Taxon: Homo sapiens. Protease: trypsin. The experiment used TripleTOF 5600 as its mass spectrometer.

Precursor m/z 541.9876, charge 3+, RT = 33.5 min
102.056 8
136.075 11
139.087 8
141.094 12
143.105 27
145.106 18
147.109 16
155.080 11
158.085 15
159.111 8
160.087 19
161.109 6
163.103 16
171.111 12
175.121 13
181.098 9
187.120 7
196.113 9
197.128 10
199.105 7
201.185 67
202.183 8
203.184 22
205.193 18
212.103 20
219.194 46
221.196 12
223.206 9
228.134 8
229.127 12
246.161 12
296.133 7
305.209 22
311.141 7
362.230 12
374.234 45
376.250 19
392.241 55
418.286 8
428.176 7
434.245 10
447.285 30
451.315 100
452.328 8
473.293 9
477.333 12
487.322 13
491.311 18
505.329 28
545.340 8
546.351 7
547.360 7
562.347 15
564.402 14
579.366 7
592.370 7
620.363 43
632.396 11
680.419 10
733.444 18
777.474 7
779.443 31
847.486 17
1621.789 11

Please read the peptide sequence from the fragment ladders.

The neutral mass calculated from the precursor m/z 541.9876 and charge 3+ is 1622.941 Da.

Reading the y ions from the C-terminus, with water plus a proton (19.018) as the start:
y1 451.315: +432.297 = K(+304.21)
y2 579.366: +128.051 = Q
y3 680.419: +101.053 = T
y4 777.474: +97.055 = P
The whole peptide (MH+) lies 846.47 above the last y ion, matching a gap, not read here

b ions in order from the N-terminus, measured from a proton (1.007):
b1 392.241: +391.234 = S with the terminal +304.21
b2 491.311: +99.070 = V
b3 620.363: +129.052 = E
b4 733.444: +113.081 = L/I
b5 847.486: +114.042 = N

So the match is (itraq8)-SVELNPTQK(itraq8), and its mass works out to 1622.945 Da. Caveat: nothing in these steps tells L from I.

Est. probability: 99%
Identified fragments: 451.315 y1 +K(itraq8), 579.366 y2 +Q, 680.419 y3 +T, 777.474 y4 +P, 392.241 b1 +(itraq8)-S, 491.311 b2 +V, 620.363 b3 +E, 733.444 b4 +L, 847.486 b5 +N, 562.347 y2-NH3, 592.370 a3, 102.056 imm(E), 305.209 cleaved tag